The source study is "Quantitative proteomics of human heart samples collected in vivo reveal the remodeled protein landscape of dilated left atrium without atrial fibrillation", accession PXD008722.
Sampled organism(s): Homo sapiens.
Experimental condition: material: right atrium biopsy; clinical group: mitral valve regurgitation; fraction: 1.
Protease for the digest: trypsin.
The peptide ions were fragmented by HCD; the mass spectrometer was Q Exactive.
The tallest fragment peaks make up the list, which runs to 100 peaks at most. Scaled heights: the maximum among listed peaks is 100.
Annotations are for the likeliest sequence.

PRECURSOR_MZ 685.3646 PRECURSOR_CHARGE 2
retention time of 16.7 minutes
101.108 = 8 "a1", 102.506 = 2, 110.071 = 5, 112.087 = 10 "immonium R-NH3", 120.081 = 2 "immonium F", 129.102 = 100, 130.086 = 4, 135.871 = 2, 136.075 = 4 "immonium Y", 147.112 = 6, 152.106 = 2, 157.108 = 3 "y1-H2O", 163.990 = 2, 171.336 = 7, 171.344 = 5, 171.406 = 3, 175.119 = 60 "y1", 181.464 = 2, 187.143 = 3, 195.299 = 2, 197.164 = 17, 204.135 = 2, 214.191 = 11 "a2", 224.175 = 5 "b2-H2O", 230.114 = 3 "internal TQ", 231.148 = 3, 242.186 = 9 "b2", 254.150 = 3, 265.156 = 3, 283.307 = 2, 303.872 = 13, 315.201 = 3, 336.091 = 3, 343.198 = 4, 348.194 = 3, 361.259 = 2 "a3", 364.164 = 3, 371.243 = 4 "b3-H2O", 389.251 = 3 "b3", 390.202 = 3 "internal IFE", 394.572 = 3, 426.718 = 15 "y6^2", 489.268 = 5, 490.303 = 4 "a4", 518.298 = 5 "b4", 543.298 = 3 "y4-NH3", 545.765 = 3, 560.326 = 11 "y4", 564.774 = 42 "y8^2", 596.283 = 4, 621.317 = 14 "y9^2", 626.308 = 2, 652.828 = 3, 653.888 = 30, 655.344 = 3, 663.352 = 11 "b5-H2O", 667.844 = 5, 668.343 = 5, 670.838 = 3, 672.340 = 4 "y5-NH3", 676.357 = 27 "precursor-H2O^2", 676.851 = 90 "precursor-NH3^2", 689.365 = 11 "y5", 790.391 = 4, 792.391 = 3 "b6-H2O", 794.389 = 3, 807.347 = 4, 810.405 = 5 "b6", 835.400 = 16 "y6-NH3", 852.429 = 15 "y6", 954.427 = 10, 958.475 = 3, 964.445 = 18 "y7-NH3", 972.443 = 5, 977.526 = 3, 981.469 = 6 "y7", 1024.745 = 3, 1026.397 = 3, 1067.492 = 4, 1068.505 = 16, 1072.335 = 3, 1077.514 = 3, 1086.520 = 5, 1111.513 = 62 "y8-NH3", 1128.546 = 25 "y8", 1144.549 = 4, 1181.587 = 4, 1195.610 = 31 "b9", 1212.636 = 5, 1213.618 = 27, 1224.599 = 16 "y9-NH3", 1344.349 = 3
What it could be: {"KIFEYETQRR": 0.99}
Molecular formula: C61H96N18O18; Monoisotopic mass: 1368.7150 Da; Error: -0.3 ppm; Matched intensity: 60%; Measured neutral mass: 1368.715 Da